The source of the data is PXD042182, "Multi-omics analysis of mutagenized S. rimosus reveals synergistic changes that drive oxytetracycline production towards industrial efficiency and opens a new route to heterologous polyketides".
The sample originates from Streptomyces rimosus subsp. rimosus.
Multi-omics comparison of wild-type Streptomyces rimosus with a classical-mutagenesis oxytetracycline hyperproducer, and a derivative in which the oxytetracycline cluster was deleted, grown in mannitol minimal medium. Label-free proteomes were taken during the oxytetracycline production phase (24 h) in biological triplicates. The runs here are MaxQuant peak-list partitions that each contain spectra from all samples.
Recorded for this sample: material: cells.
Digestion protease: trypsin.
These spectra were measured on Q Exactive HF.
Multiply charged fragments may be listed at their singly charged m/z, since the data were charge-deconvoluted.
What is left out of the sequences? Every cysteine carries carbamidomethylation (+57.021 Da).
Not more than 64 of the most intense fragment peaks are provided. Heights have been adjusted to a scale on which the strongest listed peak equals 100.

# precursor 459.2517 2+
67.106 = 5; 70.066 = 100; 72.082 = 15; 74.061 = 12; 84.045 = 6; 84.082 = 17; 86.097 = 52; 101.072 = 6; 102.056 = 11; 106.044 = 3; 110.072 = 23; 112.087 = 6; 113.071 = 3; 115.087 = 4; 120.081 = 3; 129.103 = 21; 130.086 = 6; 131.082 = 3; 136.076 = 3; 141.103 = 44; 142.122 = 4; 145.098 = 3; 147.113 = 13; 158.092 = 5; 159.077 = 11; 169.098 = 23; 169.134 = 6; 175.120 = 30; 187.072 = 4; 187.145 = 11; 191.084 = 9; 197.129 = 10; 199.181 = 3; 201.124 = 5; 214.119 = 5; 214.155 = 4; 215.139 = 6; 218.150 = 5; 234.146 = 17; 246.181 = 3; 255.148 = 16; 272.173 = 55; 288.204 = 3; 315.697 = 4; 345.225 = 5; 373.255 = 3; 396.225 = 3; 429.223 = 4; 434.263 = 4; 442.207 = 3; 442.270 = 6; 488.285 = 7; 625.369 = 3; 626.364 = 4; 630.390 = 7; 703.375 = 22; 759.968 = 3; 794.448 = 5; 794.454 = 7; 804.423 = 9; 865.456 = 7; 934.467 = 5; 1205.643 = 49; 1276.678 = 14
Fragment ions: y1 +K 147.11, y2 +S 234.15, y4 +SL 434.26, y6 +PV 630.39, y6²⁺ 315.70, b2 +TG 159.08, y1-H2O 129.10, y1-NH3 130.09, a1 74.06, a2 131.08, immonium P 70.07, immonium V 72.08, immonium E-H2O 84.05, immonium K-NH3 84.08, immonium L/I 86.10, immonium E 102.06
Interpretation: TGEPVSLSK
Est. probability: 99%
PTMs: none | Molecular formula: C39H68N10O15 | Monoisotopic mass: 916.4866 Da | From protein: NAD-specific glutamate dehydrogenase (gdhB2, A0ABY3Z564) | Position in protein: 620-628 | Protein's organism: Streptomyces rimosus | Precursor neutral mass: 916.489 Da